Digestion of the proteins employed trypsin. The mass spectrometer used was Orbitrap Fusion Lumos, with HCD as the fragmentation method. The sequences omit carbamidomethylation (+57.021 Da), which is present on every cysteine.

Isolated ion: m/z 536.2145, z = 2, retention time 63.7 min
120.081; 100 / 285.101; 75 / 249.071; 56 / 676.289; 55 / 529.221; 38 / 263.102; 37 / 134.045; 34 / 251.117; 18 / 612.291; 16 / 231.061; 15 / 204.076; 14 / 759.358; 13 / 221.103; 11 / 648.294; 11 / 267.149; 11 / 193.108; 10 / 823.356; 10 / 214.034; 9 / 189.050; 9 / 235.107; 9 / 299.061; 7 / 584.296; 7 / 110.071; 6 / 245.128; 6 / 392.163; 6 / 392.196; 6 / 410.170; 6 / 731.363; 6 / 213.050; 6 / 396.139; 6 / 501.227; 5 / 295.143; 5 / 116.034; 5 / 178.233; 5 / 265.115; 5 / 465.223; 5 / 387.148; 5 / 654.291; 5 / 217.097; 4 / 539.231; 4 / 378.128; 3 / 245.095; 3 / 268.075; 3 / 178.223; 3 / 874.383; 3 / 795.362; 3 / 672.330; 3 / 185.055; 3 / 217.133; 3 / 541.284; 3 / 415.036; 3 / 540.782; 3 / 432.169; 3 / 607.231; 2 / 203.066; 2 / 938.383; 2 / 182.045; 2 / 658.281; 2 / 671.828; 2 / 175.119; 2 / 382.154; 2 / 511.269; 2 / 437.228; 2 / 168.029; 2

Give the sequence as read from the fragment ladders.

The precursor ion at m/z 536.2145 carries charge 2+, so its neutral mass is 1070.414 Da.

y ions: C-terminus first, starting mass water plus a proton (19.018):
y1 134.045: +115.027 = D
y2 249.071: +115.026 = D
y3 396.139: +147.068 = F
What is left from the last y ion to MH+: 675.28 = unidentified residues

From the N-terminus, the b series, with one proton (1.007) as its origin:
b2 285.101: +284.094 = maybe H + M(+15.99); order not shown
b3 382.154: +97.053 = P
b4 529.221: +147.067 = F
b5 676.289: +147.068 = F
b6 823.356: +147.067 = F
b7 938.383: +115.027 = D
Gap between the last b ion and the whole peptide (MH+, less water): 115.03 = D

What the steps support is {284.094}PFFFDD; they leave the rest open.

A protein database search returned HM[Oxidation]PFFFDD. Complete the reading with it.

Gap 284.094 -> HM[Oxidation] (284.094)
The peptide's calculated mass is 1070.417 Da.

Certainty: confident, 99%
Peak identities:
m/z 120.081: imm. F
m/z 285.101: b2+
m/z 249.071: y2+
m/z 676.289: b5+
m/z 529.221: b4+
m/z 263.102: internal FD
m/z 134.045: y1+
m/z 612.291: b5-CH4SO+
m/z 231.061: y2-H2O+
m/z 759.358: b6-CH4SO+
m/z 221.103: b2-CH4SO+
m/z 648.294: a5+
m/z 267.149: internal FF-CO
m/z 823.356: b6+
m/z 235.107: internal FD-CO
m/z 110.071: imm. H
m/z 245.128: internal PF
m/z 392.163: internal M[Oxidation]PF
m/z 392.196: internal PFF
m/z 410.170: internal FFD
m/z 396.139: y3+
m/z 501.227: a4+
m/z 295.143: internal FF
m/z 116.034: y1-H2O+
m/z 265.115: b4++
m/z 465.223: b4-CH4SO+
m/z 654.291: internal PFFFD
m/z 539.231: internal M[Oxidation]PFF
m/z 378.128: y3-H2O+
m/z 245.095: internal M[Oxidation]P
m/z 874.383: b7-CH4SO+
m/z 795.362: a6+
m/z 217.133: internal PF-CO
m/z 938.383: b7+
m/z 658.281: b5-H2O+
m/z 382.154: b3+